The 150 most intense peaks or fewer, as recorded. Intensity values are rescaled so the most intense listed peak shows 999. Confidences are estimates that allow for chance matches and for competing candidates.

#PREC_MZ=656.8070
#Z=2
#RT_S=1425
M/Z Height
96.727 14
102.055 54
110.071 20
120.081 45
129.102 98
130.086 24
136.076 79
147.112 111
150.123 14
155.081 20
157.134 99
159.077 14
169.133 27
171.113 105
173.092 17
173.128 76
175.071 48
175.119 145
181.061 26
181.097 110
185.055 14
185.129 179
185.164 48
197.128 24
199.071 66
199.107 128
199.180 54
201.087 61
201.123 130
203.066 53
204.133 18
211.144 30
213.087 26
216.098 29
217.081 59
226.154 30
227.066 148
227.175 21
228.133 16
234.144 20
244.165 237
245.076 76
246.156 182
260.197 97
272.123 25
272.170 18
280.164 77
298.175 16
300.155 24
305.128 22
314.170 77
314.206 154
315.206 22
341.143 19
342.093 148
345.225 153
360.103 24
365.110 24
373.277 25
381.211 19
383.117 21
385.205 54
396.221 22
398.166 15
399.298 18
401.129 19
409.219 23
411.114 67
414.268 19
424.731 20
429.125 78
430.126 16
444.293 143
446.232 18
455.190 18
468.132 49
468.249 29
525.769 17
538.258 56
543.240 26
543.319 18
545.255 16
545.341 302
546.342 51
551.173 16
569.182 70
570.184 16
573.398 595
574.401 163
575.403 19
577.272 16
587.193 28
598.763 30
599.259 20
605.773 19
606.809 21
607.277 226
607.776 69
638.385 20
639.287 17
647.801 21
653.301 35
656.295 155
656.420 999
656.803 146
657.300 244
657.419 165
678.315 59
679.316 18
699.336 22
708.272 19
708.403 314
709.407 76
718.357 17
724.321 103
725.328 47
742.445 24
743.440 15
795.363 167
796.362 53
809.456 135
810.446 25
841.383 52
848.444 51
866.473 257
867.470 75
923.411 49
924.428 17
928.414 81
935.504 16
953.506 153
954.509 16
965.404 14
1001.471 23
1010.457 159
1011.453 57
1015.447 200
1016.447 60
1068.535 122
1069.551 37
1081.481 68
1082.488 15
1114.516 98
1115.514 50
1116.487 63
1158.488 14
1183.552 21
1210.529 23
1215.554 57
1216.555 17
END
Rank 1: EDDSGTYTVVAR (near certain, 99%)
Modifications: none | Elemental formula: C54H85N15O23 | Intensity explained: 28% | Backbone bonds with an ion: 11 of 11 | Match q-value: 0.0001 | Protein: Titin (PSYICH_LOCUS13344, A0A9P0D1M7) | Taxon: Psylliodes chrysocephalus | Order taken from the database: none
Peak annotations: a1 at 102.06; immonium Y at 136.08; y1 at 175.12; a2 at 217.08; b2-H2O at 227.07; b2 at 245.08; y2 at 246.16; b3-H2O at 342.09; y3 at 345.23; b3 at 360.10; y7-H2O++ at 396.22; y8-H2O++ at 424.73; b4-H2O at 429.13; b4-H2O isotope at 430.13; y4 at 444.29; y9-H2O++ at 468.25; y10-H2O++ at 525.77; y5 at 545.34; y5 isotope at 546.34; b6-H2O at 587.19; precursor-H2O++ at 647.80; precursor++ at 656.80; y6 at 708.40; y6 isotope at 709.41; y7 at 809.46; y8 at 866.47; y8 isotope at 867.47; y9 at 953.51; y9 isotope at 954.51; y10 at 1068.54; y11 at 1183.55

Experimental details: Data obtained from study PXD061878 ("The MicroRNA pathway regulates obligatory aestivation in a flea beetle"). The sample originates from Psylliodes chrysocephalus. Conditions of this sample: material: whole body, adult females (pool of 4). Enzyme used for proteolysis: trypsin. The measurements used Q Exactive as the mass spectrometer and HCD for fragmentation.